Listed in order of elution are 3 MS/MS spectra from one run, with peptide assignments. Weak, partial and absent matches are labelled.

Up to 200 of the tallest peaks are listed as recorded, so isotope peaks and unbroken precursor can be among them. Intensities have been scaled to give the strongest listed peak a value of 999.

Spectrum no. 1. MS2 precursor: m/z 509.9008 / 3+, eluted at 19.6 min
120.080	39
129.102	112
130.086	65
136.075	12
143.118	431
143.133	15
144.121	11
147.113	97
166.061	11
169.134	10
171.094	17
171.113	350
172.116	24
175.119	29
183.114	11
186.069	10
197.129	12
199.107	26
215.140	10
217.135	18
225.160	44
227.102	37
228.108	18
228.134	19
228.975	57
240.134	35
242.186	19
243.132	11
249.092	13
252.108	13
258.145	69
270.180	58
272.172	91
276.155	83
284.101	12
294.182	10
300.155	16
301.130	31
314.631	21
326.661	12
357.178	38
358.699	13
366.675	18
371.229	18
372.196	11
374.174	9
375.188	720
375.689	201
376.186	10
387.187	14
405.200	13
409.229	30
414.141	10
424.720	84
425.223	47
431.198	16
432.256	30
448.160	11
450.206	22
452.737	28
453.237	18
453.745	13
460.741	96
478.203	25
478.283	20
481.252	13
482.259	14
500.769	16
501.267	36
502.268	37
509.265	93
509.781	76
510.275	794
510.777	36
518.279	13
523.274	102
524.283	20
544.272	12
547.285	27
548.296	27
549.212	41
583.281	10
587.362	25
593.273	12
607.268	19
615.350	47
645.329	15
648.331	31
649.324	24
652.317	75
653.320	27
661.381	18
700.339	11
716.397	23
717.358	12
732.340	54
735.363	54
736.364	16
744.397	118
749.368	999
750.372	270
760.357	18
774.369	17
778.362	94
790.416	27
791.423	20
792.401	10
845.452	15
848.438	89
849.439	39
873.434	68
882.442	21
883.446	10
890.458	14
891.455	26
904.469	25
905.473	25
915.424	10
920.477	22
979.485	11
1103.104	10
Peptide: YHM[Oxidation]TPFSTDERK
ID confidence: 0.85
Other contenders: none of these [0.15]
Interpreted peaks:
ion	m/z
y1-H2O	129.102
y1	147.113
y1-NH3	130.086
y6	735.363
b4	549.212
immonium F	120.080
b2	301.130
y5	648.331
y3	432.256
y4	547.285
b5-H2O++	314.631
y6 M+1	736.364
immonium Y	136.075
y6-H2O	717.358
b3	448.160
y8	979.485
Likely co-fragmented peptide: KLEMLEEK, 2+, precursor 510.28. Ions: b2 242.186, y2 276.155, b3 371.229, y3 405.200, b4 502.268, y4 518.279, b5 615.350, y5 649.324, b6 744.397, y6 778.362, b7 873.434, y7 891.455

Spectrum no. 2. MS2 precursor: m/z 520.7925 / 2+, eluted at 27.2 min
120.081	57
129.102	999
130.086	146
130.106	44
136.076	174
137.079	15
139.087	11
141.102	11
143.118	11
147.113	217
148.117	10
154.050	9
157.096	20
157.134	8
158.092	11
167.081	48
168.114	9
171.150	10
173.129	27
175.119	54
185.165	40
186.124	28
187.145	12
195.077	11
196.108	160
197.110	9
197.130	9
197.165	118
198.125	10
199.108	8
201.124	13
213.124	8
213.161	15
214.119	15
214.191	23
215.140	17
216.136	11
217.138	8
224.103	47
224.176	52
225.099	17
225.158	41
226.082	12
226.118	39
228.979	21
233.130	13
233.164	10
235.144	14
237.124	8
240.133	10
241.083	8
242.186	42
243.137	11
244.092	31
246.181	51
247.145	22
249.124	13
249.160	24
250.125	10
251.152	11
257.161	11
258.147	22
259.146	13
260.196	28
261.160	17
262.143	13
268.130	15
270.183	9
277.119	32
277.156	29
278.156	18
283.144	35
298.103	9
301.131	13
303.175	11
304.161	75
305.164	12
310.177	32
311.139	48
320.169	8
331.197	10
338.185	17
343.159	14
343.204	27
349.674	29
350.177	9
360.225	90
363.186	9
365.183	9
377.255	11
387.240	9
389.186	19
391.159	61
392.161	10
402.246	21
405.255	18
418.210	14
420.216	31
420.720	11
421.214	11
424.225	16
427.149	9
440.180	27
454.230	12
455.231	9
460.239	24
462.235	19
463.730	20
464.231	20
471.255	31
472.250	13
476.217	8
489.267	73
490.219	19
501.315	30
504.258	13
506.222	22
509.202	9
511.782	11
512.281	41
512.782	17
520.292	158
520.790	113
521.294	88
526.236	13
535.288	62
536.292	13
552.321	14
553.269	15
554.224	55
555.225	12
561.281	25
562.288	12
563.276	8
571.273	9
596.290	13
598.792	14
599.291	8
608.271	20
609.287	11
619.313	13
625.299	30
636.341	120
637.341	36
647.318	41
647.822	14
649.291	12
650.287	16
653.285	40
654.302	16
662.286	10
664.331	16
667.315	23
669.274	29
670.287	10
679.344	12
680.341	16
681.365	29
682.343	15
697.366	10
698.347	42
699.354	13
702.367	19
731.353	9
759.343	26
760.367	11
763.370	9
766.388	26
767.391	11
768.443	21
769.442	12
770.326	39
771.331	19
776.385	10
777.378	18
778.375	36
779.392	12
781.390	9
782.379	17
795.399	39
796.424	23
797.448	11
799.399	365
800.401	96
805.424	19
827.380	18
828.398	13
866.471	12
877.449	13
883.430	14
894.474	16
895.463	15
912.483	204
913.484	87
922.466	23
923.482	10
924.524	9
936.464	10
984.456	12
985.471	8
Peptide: FLYEKGGVK
ID confidence: 0.70
Other contenders: none of these [0.30]
Interpreted peaks:
ion	m/z
y1-H2O	129.102
y1	147.113
immonium Y	136.076
y1-NH3	130.086
prec++	520.790
y4	360.225
prec++ M+1	521.294
immonium F	120.081
y2	246.181
y1-H2O M+1	130.106
prec-NH3++	512.281
b7	795.399
b7-NH3	778.375
b5	681.365
prec-NH3++ M+1	512.782
b2	261.160
b8	894.474
b3	424.225
b5-NH3	664.331
immonium Y M+1	137.079
b4	553.269
b8-NH3	877.449
a2	233.164
y1 M+1	148.117

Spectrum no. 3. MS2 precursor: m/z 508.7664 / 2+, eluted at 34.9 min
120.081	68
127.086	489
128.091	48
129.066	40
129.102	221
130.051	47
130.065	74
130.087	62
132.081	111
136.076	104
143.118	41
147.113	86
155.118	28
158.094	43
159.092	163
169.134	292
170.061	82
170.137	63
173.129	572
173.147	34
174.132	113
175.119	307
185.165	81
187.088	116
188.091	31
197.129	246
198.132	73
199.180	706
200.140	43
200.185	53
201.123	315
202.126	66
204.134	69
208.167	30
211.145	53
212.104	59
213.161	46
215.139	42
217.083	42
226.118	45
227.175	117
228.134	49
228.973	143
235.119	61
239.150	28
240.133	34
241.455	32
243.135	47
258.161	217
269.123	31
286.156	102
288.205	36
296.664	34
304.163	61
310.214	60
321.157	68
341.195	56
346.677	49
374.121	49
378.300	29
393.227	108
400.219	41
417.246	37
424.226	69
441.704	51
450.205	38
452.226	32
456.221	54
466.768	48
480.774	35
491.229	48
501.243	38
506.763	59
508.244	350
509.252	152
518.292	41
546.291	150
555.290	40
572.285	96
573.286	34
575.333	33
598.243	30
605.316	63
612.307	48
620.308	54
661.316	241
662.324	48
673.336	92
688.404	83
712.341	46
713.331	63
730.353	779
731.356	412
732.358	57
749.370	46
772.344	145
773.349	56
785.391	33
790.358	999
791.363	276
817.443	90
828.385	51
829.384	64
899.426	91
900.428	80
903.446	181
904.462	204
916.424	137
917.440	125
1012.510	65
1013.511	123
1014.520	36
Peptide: LIEDELER
ID confidence: 0.99
Other contenders: none
Interpreted peaks:
ion	m/z
y6	790.358
a2	199.180
y1	175.119
y6 M+1	791.363
y5	661.316
y7	903.446
y4	546.291
y6-H2O	772.344
b2	227.175
y2-H2O	286.156
y2	304.163
y6-H2O M+1	773.349
a2 M+1	200.185
internal EDE	374.121
y5 M+1	662.324
y1-NH3	158.094
y3-NH3	400.219
y3	417.246
y7++	452.226
Likely co-fragmented peptide: VWGTAYYR, 2+, precursor 508.25. Ions: y3 501.243, y4 572.285, y5 673.336, y6 730.353

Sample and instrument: Sample conditions: organism: Metallosphaera javensis; material: whole cells; treatment: none (host monoculture). Cleaved with trypsin. Spectra from Orbitrap Exploris 480, fragmentation method HCD.